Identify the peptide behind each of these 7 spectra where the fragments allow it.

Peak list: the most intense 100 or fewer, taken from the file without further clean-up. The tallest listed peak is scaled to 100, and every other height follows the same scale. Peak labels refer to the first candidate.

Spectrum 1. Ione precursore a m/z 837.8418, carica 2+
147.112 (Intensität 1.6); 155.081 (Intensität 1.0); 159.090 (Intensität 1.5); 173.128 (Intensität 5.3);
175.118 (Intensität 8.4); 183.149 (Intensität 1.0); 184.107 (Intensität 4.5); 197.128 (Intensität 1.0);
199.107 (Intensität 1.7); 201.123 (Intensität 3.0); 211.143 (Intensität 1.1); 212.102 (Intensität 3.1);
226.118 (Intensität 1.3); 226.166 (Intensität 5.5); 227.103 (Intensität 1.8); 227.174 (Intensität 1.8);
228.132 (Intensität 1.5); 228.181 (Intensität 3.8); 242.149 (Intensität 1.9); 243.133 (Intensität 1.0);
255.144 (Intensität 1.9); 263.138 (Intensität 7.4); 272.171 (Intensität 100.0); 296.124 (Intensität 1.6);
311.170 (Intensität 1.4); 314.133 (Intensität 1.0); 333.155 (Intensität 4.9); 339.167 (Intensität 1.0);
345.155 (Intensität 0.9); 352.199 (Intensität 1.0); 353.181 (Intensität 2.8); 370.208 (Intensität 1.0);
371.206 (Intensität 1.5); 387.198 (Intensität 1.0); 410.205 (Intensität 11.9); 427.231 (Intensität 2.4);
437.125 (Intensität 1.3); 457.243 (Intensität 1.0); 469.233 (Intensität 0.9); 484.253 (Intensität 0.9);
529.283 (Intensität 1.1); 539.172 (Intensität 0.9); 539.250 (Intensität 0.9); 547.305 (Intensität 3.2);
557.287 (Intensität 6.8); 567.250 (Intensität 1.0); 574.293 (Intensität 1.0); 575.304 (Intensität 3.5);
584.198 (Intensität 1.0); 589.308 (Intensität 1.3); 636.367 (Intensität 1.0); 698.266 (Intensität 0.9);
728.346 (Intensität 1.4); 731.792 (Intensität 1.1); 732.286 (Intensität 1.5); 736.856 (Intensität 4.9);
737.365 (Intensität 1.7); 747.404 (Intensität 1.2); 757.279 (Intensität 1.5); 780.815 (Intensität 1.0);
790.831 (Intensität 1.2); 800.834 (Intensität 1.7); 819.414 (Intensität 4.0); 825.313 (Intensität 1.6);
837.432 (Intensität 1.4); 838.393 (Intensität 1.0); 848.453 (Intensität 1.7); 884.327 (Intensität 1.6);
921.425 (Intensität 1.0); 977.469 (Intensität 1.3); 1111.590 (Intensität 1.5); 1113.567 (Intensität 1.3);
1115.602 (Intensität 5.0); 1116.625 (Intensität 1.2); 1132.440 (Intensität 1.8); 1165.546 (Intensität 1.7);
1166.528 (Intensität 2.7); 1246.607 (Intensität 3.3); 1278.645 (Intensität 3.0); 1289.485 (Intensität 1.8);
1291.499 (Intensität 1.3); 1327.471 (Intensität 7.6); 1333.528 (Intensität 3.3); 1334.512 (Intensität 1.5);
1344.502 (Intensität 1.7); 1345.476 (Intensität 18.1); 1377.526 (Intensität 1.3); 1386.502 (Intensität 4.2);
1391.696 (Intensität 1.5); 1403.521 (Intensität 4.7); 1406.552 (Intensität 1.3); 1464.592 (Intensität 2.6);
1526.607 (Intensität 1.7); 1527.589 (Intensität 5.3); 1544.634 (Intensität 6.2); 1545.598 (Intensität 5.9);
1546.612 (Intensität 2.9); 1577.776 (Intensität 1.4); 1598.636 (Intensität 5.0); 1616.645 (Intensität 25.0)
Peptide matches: no reliable match

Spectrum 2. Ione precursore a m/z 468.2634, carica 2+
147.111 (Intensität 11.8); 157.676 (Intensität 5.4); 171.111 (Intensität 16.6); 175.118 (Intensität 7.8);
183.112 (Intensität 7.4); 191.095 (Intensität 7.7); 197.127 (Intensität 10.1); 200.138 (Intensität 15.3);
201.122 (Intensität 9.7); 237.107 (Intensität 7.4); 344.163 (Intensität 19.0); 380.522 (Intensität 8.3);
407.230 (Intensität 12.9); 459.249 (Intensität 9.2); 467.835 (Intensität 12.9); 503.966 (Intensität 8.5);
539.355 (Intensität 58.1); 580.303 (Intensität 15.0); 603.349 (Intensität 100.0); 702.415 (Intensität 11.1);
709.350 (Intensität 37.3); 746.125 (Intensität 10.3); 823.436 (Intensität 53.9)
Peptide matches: unknown

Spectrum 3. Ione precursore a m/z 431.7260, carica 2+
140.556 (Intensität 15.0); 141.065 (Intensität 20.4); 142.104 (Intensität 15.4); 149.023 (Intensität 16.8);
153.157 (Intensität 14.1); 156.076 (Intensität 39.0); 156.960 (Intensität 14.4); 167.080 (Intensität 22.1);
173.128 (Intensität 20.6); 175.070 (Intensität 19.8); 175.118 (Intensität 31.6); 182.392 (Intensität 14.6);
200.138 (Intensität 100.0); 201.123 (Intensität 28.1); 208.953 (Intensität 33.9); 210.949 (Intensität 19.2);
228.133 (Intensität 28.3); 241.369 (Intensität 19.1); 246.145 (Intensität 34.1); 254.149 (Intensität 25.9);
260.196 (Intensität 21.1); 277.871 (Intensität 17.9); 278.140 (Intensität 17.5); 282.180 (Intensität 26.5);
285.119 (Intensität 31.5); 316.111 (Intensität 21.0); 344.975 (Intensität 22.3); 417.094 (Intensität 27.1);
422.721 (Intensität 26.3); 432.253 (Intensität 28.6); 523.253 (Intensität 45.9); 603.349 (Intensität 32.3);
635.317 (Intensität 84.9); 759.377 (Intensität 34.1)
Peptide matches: no peptide assigned

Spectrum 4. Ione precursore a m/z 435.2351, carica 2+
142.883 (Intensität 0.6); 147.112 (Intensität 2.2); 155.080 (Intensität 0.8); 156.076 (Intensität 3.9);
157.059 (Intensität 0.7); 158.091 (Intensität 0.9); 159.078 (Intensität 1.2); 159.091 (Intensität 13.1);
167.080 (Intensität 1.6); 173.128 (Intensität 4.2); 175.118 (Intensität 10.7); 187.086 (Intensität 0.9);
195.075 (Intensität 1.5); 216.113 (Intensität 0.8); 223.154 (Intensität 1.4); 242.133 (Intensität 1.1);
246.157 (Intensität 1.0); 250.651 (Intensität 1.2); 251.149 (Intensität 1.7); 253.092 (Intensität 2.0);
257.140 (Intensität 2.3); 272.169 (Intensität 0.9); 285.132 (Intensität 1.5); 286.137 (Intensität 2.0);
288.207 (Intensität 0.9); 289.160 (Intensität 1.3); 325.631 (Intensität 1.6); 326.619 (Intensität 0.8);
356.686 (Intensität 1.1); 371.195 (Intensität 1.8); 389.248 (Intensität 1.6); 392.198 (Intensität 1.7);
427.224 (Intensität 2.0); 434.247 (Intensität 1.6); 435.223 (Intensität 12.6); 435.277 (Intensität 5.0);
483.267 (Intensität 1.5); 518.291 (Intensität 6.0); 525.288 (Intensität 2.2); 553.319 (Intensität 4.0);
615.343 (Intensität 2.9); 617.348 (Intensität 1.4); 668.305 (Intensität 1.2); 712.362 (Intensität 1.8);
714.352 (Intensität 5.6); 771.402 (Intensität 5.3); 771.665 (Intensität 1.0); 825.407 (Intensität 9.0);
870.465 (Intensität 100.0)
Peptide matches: no reliable match

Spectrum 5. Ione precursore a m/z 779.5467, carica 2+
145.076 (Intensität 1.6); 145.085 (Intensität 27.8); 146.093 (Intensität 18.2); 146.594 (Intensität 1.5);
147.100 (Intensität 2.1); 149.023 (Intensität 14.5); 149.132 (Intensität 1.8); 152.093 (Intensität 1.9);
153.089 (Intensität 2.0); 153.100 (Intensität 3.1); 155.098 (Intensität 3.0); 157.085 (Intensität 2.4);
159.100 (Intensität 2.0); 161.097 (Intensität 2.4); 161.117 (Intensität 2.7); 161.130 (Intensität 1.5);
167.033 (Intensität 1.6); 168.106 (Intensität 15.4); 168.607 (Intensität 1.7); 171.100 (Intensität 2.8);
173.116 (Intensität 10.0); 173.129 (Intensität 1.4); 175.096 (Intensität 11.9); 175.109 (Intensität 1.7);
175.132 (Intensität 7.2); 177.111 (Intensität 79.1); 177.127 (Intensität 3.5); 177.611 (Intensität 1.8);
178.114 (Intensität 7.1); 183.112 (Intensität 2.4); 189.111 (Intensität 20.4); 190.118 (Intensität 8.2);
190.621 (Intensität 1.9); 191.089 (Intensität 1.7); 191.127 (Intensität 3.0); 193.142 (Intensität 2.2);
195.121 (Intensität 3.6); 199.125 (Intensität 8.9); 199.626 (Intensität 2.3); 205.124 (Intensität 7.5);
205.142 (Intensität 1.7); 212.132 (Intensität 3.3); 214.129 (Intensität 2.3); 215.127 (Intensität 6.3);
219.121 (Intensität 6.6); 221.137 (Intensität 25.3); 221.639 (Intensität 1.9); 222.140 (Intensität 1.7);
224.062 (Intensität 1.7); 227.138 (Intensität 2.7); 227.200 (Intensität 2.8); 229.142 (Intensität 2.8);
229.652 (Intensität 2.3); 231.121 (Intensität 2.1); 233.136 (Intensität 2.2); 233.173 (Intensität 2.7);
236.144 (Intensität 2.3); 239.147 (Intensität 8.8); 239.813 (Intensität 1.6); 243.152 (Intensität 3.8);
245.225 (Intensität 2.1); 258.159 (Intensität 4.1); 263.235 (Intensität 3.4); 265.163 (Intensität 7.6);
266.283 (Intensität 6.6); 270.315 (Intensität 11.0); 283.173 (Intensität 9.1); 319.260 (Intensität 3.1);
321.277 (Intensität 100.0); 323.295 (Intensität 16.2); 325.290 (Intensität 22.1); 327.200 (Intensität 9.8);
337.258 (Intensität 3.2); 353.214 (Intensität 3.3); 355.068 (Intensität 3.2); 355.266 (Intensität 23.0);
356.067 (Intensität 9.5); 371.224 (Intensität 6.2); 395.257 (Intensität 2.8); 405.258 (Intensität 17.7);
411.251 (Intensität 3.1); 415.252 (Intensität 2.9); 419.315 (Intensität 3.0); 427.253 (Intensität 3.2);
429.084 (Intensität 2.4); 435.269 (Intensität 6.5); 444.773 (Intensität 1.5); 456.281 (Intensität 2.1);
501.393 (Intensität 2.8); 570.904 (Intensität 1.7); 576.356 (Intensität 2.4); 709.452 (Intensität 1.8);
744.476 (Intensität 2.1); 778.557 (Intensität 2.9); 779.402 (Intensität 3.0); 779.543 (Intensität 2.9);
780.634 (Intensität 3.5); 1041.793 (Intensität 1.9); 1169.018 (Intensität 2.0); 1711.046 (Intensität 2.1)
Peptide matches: unassigned

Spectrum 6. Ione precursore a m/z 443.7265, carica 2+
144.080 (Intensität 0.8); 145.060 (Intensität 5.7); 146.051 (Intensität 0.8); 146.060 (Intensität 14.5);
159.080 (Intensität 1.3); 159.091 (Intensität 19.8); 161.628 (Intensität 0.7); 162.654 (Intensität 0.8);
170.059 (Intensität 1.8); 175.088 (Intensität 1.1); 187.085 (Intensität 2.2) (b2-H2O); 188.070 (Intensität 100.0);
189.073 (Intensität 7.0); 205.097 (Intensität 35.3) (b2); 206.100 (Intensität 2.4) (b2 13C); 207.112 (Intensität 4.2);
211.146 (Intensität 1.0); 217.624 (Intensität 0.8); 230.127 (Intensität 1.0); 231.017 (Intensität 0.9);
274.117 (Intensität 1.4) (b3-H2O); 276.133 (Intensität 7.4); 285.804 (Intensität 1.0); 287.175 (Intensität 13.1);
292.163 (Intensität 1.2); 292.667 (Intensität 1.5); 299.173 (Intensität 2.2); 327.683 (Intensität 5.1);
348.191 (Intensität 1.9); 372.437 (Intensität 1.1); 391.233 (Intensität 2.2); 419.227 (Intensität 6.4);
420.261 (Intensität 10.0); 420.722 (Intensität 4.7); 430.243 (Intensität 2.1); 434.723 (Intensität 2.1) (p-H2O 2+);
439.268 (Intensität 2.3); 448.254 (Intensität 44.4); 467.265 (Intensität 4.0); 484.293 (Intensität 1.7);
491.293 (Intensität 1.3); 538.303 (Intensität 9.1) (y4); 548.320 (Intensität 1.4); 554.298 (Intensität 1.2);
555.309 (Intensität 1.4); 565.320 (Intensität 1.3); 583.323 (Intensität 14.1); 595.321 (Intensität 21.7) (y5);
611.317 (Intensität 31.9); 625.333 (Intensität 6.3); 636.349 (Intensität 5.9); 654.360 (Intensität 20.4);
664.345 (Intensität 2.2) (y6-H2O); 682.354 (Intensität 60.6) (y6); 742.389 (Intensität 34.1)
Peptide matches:
1) FGSGYSLR (confidence 35%)

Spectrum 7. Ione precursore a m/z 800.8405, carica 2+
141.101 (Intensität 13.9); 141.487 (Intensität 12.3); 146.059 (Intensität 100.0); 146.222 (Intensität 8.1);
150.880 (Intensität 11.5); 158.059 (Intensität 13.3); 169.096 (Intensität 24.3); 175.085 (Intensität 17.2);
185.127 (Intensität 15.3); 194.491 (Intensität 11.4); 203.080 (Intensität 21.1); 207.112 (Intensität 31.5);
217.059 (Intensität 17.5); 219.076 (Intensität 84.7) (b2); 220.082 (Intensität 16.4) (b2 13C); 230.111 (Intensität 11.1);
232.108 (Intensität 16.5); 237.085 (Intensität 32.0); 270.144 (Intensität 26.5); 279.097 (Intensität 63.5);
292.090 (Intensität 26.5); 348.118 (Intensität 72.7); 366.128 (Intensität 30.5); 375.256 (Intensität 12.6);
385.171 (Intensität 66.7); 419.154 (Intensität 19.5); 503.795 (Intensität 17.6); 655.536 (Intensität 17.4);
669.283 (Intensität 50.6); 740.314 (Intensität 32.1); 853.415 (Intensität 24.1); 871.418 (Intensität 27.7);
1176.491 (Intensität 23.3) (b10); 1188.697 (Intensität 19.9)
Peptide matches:
1) AM[Oxidation]DGYFNLTM[Oxidation]SYR (confidence 60%)

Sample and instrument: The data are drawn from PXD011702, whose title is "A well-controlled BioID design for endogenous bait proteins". The sample material stems from Homo sapiens. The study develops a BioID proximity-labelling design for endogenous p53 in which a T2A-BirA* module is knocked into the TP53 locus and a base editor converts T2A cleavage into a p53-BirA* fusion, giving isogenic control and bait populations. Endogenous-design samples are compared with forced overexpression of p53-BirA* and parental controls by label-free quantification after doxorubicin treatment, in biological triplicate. Digestion: trypsin. For these measurements the instrument was Q Exactive. Fragment m/z values are singly charged equivalents where a charge could be assigned, and as recorded otherwise.